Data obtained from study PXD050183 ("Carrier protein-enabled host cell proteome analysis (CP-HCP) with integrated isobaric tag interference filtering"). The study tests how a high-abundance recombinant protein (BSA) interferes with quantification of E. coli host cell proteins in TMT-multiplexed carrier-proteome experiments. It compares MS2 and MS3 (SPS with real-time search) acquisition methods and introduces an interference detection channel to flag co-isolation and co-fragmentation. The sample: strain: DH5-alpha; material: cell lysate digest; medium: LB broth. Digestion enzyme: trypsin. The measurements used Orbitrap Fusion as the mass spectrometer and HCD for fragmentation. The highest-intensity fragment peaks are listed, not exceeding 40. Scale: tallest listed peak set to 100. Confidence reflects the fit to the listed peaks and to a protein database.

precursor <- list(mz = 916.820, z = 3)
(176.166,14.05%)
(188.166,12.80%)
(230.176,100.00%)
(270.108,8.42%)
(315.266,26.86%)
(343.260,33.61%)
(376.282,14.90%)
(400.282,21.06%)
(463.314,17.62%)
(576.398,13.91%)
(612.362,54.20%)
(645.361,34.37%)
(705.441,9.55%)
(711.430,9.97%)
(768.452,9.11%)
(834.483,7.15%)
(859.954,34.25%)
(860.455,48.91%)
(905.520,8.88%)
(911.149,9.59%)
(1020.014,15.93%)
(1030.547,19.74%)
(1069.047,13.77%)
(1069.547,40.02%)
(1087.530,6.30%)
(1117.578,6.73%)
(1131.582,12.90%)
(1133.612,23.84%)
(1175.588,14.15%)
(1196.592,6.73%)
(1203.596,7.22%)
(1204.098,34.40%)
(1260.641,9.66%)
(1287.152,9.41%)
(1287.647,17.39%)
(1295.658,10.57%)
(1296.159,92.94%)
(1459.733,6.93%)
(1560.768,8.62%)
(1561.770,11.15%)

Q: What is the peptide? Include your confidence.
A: [+229.1629]-LGPDVGFDSINDRPMAEELSK[+229.1629]
Reliability: 0.99

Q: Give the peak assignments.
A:
y1	376.28
y2	463.31
y3	576.40
y4	705.44
y5	834.48
y6	905.52
y8	1133.61
y9²⁺	645.36
y13²⁺	859.95
y17²⁺	1069.05
y20²⁺	1203.60
b1	343.26
b2	400.28
b4	612.36
b5	711.43
b6	768.45
b8	1030.55
b9	1117.58
b12	1459.73
a1	315.27
precursor-NH3³⁺	911.15
int. GPD	270.11
y13²⁺ iso1	860.46

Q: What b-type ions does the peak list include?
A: b1, b2, b4, b5, b6, b8, b9 and b12.

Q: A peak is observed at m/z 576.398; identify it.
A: The identity of the m/z 576.398 peak is y3: the last 3 residues (LSK), charge 1+.

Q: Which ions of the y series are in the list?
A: y1, y2, y3, y4, y5, y6, y8, y9, y13, y17 and y20.

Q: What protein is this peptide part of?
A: Uronate isomerase (uxaC, Q8XAI7), residues 312 to 332.